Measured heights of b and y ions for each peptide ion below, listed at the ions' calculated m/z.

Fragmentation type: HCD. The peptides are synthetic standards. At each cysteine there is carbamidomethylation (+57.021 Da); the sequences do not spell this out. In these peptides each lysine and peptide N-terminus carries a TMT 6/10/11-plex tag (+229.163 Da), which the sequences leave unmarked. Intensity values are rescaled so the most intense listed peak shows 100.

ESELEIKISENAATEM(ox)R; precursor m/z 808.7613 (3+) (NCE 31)
175.119	17	y1
322.154	33	y2
359.213	17	b1
644.382	50	b7^2
700.924	33	b8^2
804.435	33	y12^2
808.961	100	b10^2
817.414	17	b5
901.501	17	b12^2
937.020	17	b13^2
1052.065	67	b15^2

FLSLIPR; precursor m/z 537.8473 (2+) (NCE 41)
175.119	44	y1
272.172	56	y2
377.239	34	b1
385.256	8	y3
490.323	28	b2
498.340	7	y4
577.355	100	b3
585.372	19	y5
690.439	81	b4
698.456	26	y6
803.523	23	b5

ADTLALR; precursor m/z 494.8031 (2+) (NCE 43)
175.119	100	y1
288.203	8	y2
301.207	14	b1
359.240	6	y3
416.234	46	b2
472.324	4	y4
517.282	64	b3
573.372	43	y5
630.366	50	b4
688.399	6	y6
701.403	34	b5

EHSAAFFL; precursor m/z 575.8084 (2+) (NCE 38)
132.102	4	y1
279.170	22	y2
327.674	84	b4^2
359.213	9	b1
363.193	100	b5^2
436.727	4	b6^2
496.272	17	b2
497.276	4	y4
583.304	16	b3
654.341	29	b4
655.345	10	y6
725.378	63	b5
872.446	17	b6
1019.515	1	b7

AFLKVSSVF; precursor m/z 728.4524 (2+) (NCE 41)
166.086	6	y1
265.155	6	y2
301.207	87	b1
448.276	100	b2
459.812	82	b4^2
509.347	55	b5^2
552.863	88	b6^2
561.360	88	b3
596.379	79	b7^2
645.913	12	b8^2
895.545	28	y6
918.618	15	b4
1008.629	25	y7
1104.718	8	b6
1155.698	21	y8

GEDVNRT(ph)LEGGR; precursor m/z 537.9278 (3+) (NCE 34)
175.119	13	y1
232.140	2	y2
287.192	2	b1
289.162	33	y3
416.234	6	b2
418.204	17	y4
434.705	4	y7^2
450.740	24	b6^2
531.261	100	b3
541.261	46	y9^2
598.775	2	y10^2
630.330	13	b4
662.311	12	b9^2
690.822	4	b10^2
719.332	8	b11^2
744.373	8	b5

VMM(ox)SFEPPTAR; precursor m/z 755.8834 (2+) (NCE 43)
175.119	33	y1
246.156	8	y2
329.239	42	b1
347.204	1	y3
409.214	2	y7^2
444.257	5	y4
460.279	23	b2
541.309	100	y5
607.315	2	b3
670.352	2	y6
694.347	3	b4
817.420	6	y7
841.415	1	b5
904.452	6	y8
970.458	2	b6

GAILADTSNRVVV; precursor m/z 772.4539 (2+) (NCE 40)
217.155	6	y2
287.192	37	b1
358.229	100	b2
471.313	85	b3
472.324	26	y4
584.397	65	b4
586.367	7	y5
614.846	31	b10^2
655.434	31	b5
664.380	8	b11^2
673.399	11	y6
713.914	7	b12^2
770.461	80	b6
774.447	96	y7
871.509	14	b7
889.474	9	y8
958.541	7	b8
960.511	14	y9
1072.584	8	b9
1073.595	19	y10
1186.679	6	y11
1257.716	4	y12

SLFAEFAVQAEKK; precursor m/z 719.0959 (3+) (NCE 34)
317.202	54	b1
367.270	61	y2^2
376.276	53	y1
430.286	51	b2
431.792	24	y3^2
467.310	49	y4^2
531.340	60	y5^2
577.355	46	b3
580.874	51	y6^2
616.392	35	y7^2
648.392	37	b4
689.927	51	y8^2
733.534	26	y2
754.448	33	y9^2
777.434	100	b5
789.966	37	y10^2
862.576	26	y3
863.501	43	y11^2
890.506	18	b12^2
920.043	31	y12^2
924.503	32	b6
933.613	36	y4
995.540	50	b7
1061.672	29	y5
1094.608	21	b8
1160.740	9	y6
1222.667	8	b9

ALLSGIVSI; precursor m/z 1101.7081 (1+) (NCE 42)
219.134	2	y2
301.207	100	b1
414.291	74	b2
527.375	29	b3
614.407	24	b4
671.429	28	b5
784.513	3	b6

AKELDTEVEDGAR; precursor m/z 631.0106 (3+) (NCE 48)
175.119	54	y1
246.156	3	y2
301.207	14	b1
303.178	100	y3
329.736	3	b2^2
394.258	16	b3^2
418.204	12	y4
450.800	5	b4^2
508.313	36	b5^2
547.247	3	y5
558.837	7	b6^2
623.358	11	b7^2
646.315	7	y6
775.358	1	y7
787.508	1	b3
876.406	8	y8
991.433	1	y9
1015.619	2	b5
1104.517	1	y10

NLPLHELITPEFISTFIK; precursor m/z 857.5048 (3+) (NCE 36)
376.276	25	y1
402.750	37	b5^2
457.297	7	b2
467.271	100	b6^2
489.360	14	y2
523.813	68	b7^2
580.355	8	b8^2
630.879	4	b9^2
636.428	6	y3
667.434	33	b4
737.476	14	y4
824.508	32	y5
933.536	6	b6
937.592	7	y6
1084.660	5	y7
1159.704	7	b8
1260.751	6	b9
1310.756	29	y9
1411.803	7	y10

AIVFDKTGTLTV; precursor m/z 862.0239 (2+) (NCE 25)
414.291	33	b2
696.419	33	b9^2
752.961	100	b10^2
775.455	33	b5
803.484	67	b11^2